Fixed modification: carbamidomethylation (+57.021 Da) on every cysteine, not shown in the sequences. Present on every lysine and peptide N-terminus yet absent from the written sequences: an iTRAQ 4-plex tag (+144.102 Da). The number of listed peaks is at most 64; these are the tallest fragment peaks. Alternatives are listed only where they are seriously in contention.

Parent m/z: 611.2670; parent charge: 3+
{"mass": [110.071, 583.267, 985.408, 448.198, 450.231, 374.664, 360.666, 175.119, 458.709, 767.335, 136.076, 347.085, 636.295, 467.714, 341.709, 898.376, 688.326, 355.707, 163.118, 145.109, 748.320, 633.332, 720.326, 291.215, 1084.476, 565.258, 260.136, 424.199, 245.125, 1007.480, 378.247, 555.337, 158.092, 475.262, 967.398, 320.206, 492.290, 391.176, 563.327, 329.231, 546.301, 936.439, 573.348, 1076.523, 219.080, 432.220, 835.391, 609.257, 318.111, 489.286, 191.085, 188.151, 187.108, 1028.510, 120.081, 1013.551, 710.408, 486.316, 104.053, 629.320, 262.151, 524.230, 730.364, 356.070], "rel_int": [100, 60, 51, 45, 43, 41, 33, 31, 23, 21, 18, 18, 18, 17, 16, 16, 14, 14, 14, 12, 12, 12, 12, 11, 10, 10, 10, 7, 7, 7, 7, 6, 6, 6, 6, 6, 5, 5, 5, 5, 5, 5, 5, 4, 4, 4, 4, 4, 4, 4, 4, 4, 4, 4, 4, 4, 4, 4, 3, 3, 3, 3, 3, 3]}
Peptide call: DMGYHVSMMADSTSR, high
PTMs: only the fixed ones
Molecular formula: C71[13C]3H118N21[15N]O26S3
Mass error: -1.6 ppm
Intensity explained: 65%
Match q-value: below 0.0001
From protein: V-type proton ATPase catalytic subunit A (Atp6v1a, P50516)
Organism: Mus musculus
Measured neutral mass: 1830.779 Da
Fragment assignments:
immonium H 110.071
y9+ 985.408
b3+ 448.198
y4+ 450.231
b5++ 374.664
y1+ 175.119
b7-H2O++ 458.709
y7+ 767.335
immonium Y 136.076
y6+ 636.295
b7++ 467.714
y8+ 898.376
whole tag 145.109
b5+ 748.320
a5+ 720.326
y10+ 1084.476
y5+ 565.258
b1+ 260.136
b6++ 424.199
y2-NH3+ 245.125
y1-NH3+ 158.092
y9-H2O+ 967.398
b2+ 391.176
internal SM 219.080
y4-H2O+ 432.220
internal MAD 318.111
internal SM-CO 191.085
internal VS 187.108
immonium M 104.053
y2+ 262.151
b8-H2O++ 524.230

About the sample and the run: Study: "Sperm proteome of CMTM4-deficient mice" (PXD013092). organism=Mus musculus. The sample: material: sperm; itraq mix: Cmtm4 knockout and wild type. The proteins had been digested by trypsin. Data acquired on Q Exactive.